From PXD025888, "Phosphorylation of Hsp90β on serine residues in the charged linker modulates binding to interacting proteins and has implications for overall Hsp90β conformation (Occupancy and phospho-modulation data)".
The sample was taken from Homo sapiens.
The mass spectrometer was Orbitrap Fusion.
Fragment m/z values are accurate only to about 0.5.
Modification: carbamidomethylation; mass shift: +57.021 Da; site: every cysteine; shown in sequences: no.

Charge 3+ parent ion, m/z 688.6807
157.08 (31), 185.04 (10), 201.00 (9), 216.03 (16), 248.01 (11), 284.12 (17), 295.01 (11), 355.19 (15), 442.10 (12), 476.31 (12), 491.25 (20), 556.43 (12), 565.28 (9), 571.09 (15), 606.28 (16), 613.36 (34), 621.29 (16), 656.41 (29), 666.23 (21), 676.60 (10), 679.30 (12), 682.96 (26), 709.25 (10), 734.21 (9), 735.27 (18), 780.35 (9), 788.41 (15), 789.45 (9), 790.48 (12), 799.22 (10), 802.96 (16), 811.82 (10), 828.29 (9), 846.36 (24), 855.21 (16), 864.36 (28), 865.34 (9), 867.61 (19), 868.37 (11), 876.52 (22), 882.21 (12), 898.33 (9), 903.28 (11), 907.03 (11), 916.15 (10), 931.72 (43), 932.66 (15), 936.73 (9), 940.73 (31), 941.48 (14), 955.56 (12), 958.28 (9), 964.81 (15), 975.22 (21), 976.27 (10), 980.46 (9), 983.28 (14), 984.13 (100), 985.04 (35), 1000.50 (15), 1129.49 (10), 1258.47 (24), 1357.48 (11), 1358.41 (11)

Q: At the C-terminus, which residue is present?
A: The residue is lysine (K).

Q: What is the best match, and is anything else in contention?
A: {"PSQEEK[+8.0142]VEEK[+8.0142]EEDK[+8.0142]AEK[+8.0142]": "99%"}

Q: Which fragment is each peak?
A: a2 at 157.08, b2 at 185.04, y2 at 284.12, y3 at 355.19, b4 at 442.10, y4 at 491.25, y9++ at 565.28, b5 at 571.09, y5 at 606.28, b11-H2O++ or y16+++ at 656.41, y11++ or a6 at 679.30, precursor-H2O+++ at 682.96, y6 at 735.27, b7-H2O at 788.41, b7-H2O 13C at 789.45, y13-H2O++ at 802.96, y13++ at 811.82, y7-H2O or b14-H2O++ at 846.36, b14++ at 855.21, y7 at 864.36, y7 13C at 865.34, y14++ at 876.52, y15++ at 940.73, b16++ at 955.56, y16++ at 984.13, y8 at 1000.50, y9 at 1129.49, y10 at 1258.47, y11 at 1357.48, y11 13C at 1358.41

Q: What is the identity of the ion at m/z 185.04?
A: The signal at m/z 185.04 is annotated b2: the first 2 residues (PS), charge 1+.